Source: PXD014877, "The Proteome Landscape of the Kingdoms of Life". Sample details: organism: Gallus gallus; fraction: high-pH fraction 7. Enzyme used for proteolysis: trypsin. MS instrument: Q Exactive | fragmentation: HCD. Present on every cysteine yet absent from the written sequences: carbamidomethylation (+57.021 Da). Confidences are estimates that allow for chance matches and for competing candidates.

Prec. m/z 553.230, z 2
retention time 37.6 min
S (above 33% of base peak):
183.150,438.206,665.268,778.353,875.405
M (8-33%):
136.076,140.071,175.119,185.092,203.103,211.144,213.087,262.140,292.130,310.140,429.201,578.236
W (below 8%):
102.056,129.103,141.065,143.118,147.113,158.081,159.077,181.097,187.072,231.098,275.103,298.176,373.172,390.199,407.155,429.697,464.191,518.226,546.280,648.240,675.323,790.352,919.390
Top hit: ADEDEGWQR [0.90]
Modified residues: none | Elemental formula: C45H64N14O19 | Calculated mass: 1104.4472 Da | Cleavages seen: 5 of 8 | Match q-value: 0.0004 | Measured neutral mass: 1104.445 Da
Peak identities: 102.06 (imm E), 159.08 (a2), 175.12 (y1), 187.07 (b2), 546.28 (y4), 675.32 (y5), 790.35 (y6), 919.39 (y7)